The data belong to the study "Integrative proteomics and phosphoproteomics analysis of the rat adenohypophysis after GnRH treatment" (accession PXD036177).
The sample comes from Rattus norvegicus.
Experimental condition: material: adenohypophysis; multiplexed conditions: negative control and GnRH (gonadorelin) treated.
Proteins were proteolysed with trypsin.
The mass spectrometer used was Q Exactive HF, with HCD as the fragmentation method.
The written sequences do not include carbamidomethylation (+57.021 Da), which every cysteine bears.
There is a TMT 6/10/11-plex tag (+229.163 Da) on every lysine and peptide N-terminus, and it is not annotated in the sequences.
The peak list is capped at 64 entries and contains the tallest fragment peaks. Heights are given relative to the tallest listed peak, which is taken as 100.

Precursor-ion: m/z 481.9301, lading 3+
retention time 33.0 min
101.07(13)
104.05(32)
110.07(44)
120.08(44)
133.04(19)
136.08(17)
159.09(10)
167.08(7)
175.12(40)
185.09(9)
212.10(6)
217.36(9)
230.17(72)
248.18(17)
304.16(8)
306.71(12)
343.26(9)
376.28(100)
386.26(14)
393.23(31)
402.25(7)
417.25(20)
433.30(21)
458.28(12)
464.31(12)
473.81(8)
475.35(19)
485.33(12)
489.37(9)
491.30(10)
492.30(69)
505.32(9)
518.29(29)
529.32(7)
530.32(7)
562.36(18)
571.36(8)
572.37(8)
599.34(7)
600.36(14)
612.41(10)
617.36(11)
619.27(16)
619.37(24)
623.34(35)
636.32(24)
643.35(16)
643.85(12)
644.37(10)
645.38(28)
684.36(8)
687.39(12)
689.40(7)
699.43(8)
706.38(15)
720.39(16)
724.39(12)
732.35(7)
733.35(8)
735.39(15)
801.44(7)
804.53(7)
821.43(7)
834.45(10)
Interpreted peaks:
- y1, 175.12
- y2, 304.16
- y3, 417.25
- y4, 518.29
- y6, 720.39
- y7, 821.43
- b1, 393.23
- b2, 492.30
- b3, 623.34
- b4, 724.39
- b4-H2O, 706.38
- a2, 464.31
- imm(M), 104.05
- imm(Y), 136.08
- cleaved tag, 230.17
Match: YVMTTTTLER
Match confidence: 99%
Mods: only the fixed ones | Molecular formula: C60[13C]4H107N14[15N]O20S | Calculated monoisotopic mass: 1442.7642 Da | Share of listed intensity explained: 36% | Bond coverage: 8 of 9 | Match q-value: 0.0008 | Protein's organism: Rattus norvegicus | Precursor neutral mass: 1442.768 Da